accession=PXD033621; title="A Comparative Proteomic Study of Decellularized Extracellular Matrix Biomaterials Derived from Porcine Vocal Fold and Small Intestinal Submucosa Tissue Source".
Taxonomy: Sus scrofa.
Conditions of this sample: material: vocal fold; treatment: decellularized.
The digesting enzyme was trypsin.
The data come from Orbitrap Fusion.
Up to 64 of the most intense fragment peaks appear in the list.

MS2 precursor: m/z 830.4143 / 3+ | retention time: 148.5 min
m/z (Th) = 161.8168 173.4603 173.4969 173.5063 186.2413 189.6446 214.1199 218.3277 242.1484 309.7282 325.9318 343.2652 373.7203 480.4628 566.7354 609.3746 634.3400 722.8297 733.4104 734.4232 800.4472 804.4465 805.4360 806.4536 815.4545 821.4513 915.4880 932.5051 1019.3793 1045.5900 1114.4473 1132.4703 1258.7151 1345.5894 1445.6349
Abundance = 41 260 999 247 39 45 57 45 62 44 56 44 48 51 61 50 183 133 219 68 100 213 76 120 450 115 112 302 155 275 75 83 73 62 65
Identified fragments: y6 (634.34), y7 (733.41), y8 (804.45), y9 (932.51), y10 (1045.59), y12 (1258.72), b9 (1019.38), b10 (1132.47), b12 (1345.59), y9-NH3 (915.49), b10-H2O (1114.45)
Best match: VSEESEDQDIVNVLQAVSESLAK 0.90
Modified residues: none; Formula: C104H173N27O43; Monoisotopic mass: 2488.2181 Da; Cleavages seen: 9 of 22; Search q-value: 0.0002; Precursor neutral mass: 2488.221 Da; Order taken from the database: V1-D9, S18-K23